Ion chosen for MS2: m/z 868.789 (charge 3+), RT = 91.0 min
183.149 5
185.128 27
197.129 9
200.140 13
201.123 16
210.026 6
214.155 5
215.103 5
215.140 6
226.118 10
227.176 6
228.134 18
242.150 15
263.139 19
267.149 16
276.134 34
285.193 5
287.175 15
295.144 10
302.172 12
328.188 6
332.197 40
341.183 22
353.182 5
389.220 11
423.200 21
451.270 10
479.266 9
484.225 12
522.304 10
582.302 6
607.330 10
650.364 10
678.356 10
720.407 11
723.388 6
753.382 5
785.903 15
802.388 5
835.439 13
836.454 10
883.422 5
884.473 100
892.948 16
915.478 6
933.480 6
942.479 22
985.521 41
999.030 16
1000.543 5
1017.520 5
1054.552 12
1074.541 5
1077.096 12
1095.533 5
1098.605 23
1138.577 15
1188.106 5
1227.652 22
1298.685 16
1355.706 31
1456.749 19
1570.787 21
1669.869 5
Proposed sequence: ALFFQLVDVNTGAELTPHQTFVR with an M+1 precursor [probable]
Mods: none
Theoretical neutral mass: 2602.3544 Da
Intensity explained: 72%
Source protein: Dolichyl-diphosphooligosaccharide--protein glycosyltransferase subunit 2 (RPN2, P04844)
Position in protein: 415-437
Species: Homo sapiens
Precursor neutral mass: 2603.345 Da (M+1 peak)
Order not shown by the fragments: A1-L2, P17-H18, T20-R23
Peak assignments:
183.149 5 unknown
185.128 27 b2
197.129 9 LT-H2O internal
200.140 13 unknown
201.123 16 unknown
210.026 6 unknown
214.155 5 QL-CO internal
215.103 5 VD internal
215.140 6 LT internal
226.118 10 unknown
227.176 6 unknown
228.134 18 unknown
242.150 15 QL internal
263.139 19 unknown
267.149 16 FF-CO internal
276.134 34 FQ internal
285.193 5 unknown
287.175 15 unknown
295.144 10 FF internal
302.172 12 unknown
328.188 6 LVD internal
332.197 40 b3
341.183 22 unknown
353.182 5 unknown
389.220 11 FQL internal
423.200 21 FFQ internal
451.270 10 a4
479.266 9 b4
484.225 12 unknown
522.304 10 y4
582.302 6 unknown
607.330 10 b5
650.364 10 y5
678.356 10 y12²⁺
720.407 11 b6
723.388 6 unknown
753.382 5 unknown
785.903 15 y14²⁺
802.388 5 unknown
835.439 13 y15²⁺
836.454 10 unknown
883.422 5 unknown
884.473 100 y7
892.948 16 y16²⁺
915.478 6 unknown
933.480 6 y17-H2O²⁺
942.479 22 y17²⁺
985.521 41 y8
999.030 16 y18²⁺
1000.543 5 unknown
1017.520 5 unknown
1054.552 12 y19-NH3²⁺
1074.541 5 unknown
1077.096 12 unknown
1095.533 5 unknown
1098.605 23 y9
1138.577 15 unknown
1188.106 5 unknown
1227.652 22 y10
1298.685 16 y11
1355.706 31 y12
1456.749 19 y13
1570.787 21 y14
1669.869 5 y15

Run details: Species: Homo sapiens. Sample conditions: material: lung tissue; clinical group: lung adenocarcinoma tumor; method: nanoLC-MS/MS, Q Exactive Plus, data-dependent, label-free. Acquired with HCD fragmentation.